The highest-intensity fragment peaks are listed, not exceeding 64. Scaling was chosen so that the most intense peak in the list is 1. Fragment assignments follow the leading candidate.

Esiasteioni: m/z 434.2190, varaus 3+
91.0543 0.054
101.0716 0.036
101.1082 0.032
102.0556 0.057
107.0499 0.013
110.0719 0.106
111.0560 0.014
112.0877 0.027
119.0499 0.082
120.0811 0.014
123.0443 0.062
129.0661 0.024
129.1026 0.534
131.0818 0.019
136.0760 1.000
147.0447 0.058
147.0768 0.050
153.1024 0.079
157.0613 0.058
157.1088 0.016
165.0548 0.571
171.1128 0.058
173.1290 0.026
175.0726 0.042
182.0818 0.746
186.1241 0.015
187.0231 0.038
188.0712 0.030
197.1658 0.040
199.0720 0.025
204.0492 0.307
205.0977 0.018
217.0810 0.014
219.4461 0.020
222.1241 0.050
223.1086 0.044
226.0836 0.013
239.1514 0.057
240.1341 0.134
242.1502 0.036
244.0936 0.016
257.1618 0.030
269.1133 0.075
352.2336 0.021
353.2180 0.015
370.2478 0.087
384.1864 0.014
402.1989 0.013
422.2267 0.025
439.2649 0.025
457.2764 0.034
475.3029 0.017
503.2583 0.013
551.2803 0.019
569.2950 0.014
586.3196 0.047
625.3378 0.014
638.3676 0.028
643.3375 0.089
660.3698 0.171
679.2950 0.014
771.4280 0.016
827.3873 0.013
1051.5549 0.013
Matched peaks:
m/z 136.0760: immonium Y
m/z 182.0818: y1
m/z 240.1341: b2-NH3
m/z 643.3375: b6
m/z 370.2478: b3
m/z 269.1133: y2
m/z 157.0613: internal SS-H2O
m/z 102.0556: immonium E
m/z 239.1514: b2-H2O
m/z 147.0768: internal SS-CO
m/z 586.3196: b5
m/z 175.0726: internal SS
m/z 242.1502: internal QL
m/z 101.0716: immonium Q
m/z 457.2764: b4
m/z 101.1082: a1
m/z 257.1618: b2
m/z 439.2649: b4-H2O
m/z 199.0720: internal SE-H2O
m/z 352.2336: b3-H2O
m/z 551.2803: b11-H2O++
m/z 771.4280: b7
m/z 186.1241: internal GK
m/z 353.2180: b3-NH3
m/z 217.0810: internal SE
m/z 569.2950: b5-NH3
m/z 120.0811: b2-H2O++
m/z 625.3378: b6-H2O
m/z 402.1989: internal SEGK
Match: KQLSEGKSSSSY, 99%
Modifications: none; Calculated monoisotopic mass: 1299.6307 Da; Matched intensity: 52%; Backbone bonds with an ion: 8 of 11; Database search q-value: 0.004; From protein: Gem-associated protein 5 (GEMIN5, Q8TEQ6); Location: 1134-1145; Organism: Homo sapiens; Order taken from the database: K1-Q2

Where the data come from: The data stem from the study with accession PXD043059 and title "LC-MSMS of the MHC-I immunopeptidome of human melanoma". Source organism: Homo sapiens. The sample: extract: MHC class I immunoprecipitated peptides. Proteolytic digestion was not part of the sample preparation. Acquisition was done on orbitrap.